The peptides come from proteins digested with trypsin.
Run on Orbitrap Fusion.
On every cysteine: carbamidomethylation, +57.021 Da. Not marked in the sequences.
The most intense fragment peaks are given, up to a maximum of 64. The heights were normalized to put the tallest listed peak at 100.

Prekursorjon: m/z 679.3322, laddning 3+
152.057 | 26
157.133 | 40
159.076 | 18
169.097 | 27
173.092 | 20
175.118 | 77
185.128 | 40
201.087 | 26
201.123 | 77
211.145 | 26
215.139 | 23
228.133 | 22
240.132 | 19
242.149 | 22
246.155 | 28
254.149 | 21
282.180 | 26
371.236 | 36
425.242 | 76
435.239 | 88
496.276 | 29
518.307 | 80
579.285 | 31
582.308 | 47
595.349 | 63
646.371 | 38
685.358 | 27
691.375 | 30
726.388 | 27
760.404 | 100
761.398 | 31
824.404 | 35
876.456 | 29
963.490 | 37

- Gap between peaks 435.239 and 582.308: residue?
  The distance between the peaks is 147.069, which fits the residue mass of phenylalanine (F), 147.068.

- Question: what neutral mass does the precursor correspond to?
  The value is 2034.975 Da, the product of (m/z − 1.00728) and 3.

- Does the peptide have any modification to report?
  Yes. To report: oxidation on M16.

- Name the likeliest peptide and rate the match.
  APLVDVMEEDLNQFLM(ox)R
Match confidence: 99%

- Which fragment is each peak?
  m/z 435.239: y3
m/z 518.307: y4-CH4SO
m/z 175.118: y1
m/z 425.242: int(PLVD)
m/z 595.349: b6
m/z 582.308: y4
m/z 646.371: y5-CH4SO
m/z 824.404: y6
m/z 496.276: b5
m/z 169.097: b2
m/z 726.388: b7
m/z 282.180: b3

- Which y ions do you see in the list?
  y1, y3, y4 and y6.

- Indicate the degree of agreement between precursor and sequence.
  Expected m/z 679.3324; deviation -0.3 ppm.

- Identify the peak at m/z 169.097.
  That peak, m/z 169.097, is b2: the first 2 residues (AP), charge 1+.

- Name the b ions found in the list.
  b2, b3, b5, b6 and b7.